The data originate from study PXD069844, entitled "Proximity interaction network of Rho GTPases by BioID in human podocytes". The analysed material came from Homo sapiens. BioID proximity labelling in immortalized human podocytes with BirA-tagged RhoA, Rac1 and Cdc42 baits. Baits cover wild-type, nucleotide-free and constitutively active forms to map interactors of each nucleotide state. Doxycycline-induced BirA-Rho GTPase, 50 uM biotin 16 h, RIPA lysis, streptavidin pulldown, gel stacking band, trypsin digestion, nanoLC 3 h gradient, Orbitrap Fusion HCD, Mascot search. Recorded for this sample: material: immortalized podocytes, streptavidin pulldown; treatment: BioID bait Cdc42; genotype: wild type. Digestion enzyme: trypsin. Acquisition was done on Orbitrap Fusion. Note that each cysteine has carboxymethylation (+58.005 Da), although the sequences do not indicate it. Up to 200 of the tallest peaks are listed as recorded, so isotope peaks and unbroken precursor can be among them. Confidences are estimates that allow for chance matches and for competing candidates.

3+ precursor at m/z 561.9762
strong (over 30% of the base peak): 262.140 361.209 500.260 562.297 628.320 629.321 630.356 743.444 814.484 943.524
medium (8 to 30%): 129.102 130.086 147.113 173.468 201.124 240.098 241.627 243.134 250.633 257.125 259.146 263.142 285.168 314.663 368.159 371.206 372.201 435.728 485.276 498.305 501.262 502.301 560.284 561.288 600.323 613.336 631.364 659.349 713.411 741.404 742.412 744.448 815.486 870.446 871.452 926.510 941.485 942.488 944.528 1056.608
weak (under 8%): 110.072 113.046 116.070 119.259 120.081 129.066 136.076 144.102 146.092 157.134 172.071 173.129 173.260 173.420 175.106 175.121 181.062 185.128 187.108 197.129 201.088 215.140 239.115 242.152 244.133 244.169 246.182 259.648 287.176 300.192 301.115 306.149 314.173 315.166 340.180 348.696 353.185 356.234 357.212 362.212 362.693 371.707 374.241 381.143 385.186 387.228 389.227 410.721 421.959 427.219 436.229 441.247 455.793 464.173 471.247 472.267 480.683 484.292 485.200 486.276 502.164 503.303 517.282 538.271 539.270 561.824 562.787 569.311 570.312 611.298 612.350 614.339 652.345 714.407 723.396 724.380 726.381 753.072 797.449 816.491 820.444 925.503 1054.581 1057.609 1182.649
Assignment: RQSQQLEALQQQVK (confidence 99%)
Chemical formula: C70H122N24O24 | Precursor mass error: +0.2 ppm | From protein: Ankycorbin (RAI14, Q9P0K7) | Precursor neutral mass: 1682.907 Da | Residues the ladder does not order: R1-Q2
Peaks accounted for:
y1: 147.113
y2: 246.182
y3: 374.241
y4: 502.301
y5: 630.356
y6: 743.444
y7: 814.484
y8: 943.524
y8^2+: 472.267
y9: 1056.608
b2: 285.168
b3: 372.201
b4: 500.260
b4^2+: 250.633
b5: 628.320
b5^2+: 314.663
b6: 741.404
b6^2+: 371.206
b7: 870.446
b7^2+: 435.728
b8: 941.485
b8^2+: 471.247
y1-H2O: 129.102
y1-NH3: 130.086
y3-NH3: 357.212
y4-H2O: 484.292
y4-NH3: 485.276
y5-NH3: 613.336
y7-NH3: 797.449
b4-H2O^2+: 241.627
b5-NH3: 611.298
b5-NH3^2+: 306.149
b6-H2O: 723.396
b6-NH3: 724.380
b6-NH3^2+: 362.693
a5: 600.323
a6: 713.411
internal-AL-CO: 157.134
internal-AL: 185.128
internal-EA: 201.088
internal-LE-CO: 215.140
internal-QL: 242.152
internal-LE: 243.134
internal-QQ: 257.125
internal-LEA: 314.173
internal-QQQ: 385.186
internal-ALQQ: 441.247
b5^2+ M+1: 315.166
b6^2+ M+1: 371.707
b7^2+ M+1: 436.229
y4-NH3 M+1: 486.276
b4 M+1: 501.262
y4 M+1: 503.303
y5-NH3 M+1: 614.339
b5 M+1: 629.321
y5 M+1: 631.364
b6 M+1: 742.412
y6 M+1: 744.448
y7 M+1: 815.486
y7 M+2: 816.491
b7 M+1: 871.452
b8 M+1: 942.488
y8 M+1: 944.528
y9 M+1: 1057.609